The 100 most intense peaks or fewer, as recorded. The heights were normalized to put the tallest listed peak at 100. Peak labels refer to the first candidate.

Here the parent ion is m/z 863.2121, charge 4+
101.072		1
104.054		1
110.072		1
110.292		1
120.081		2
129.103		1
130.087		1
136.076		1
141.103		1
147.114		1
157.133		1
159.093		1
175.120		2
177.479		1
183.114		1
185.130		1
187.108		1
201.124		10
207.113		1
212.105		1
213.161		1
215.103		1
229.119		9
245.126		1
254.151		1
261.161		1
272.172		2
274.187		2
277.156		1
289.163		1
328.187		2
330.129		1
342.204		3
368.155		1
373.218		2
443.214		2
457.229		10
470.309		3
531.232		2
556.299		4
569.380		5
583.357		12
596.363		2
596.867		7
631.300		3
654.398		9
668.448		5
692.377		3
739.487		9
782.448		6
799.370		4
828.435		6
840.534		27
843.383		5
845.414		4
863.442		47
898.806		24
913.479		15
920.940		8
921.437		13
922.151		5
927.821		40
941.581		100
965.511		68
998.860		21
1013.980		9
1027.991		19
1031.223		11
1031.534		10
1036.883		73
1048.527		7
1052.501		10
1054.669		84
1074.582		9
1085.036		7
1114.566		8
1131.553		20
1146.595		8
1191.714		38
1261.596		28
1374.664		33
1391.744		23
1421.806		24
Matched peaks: 110.072 (immonium H); 120.081 (immonium F); 175.120 (y1); 187.108 (int DV-CO); 201.124 (a2); 213.161 (int VL); 215.103 (int DV); 229.119 (b2); 261.161 (int FL); 272.172 (y2); 328.187 (int IDV); 342.204 (b3); 368.155 (int TEH); 457.229 (b4); 470.309 (y4); 556.299 (b5); 569.380 (y5); 596.363 (y11^2); 668.448 (y6); 739.487 (y7); 840.534 (y8); 898.806 (y24^3); 927.821 (y25^3); 941.581 (y9); 965.511 (y26^3); 1036.883 (y28^3); 1054.669 (y10); 1074.582 (y29^3); 1191.714 (y11); 1421.806 (y13)
Hits:
  DLIDVLSPDTVRDDDFLVTEHLTTAVVVVPR [almost certain, 99%]
Formula: C153H249N39O51
Monoisotopic mass: 3448.8090 Da
Backbone bonds with an ion: 17 of 30
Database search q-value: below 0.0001
Protein's organism: Toxoplasma gondii
Observed mass: 3448.819 Da
Residues whose order the peaks leave open: D1-L2, P8-V18, T19-E20

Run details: Organisms in this study: Homo sapiens and Toxoplasma gondii RH. Conditions of this sample: strain: RH AP2XII-1 mAID / AP2XI-2 mAID; material: infected human foreskin fibroblast cells; genotype: AP2XII-1 and AP2XI-2 conditional double knockdown (auxin-inducible degron); treatment: indole-3-acetic acid (AP2 depletion); time: 48 h; medium: DMEM with 10% fetal bovine serum. The proteins underwent trypsin digestion. Instrument: Q Exactive HF.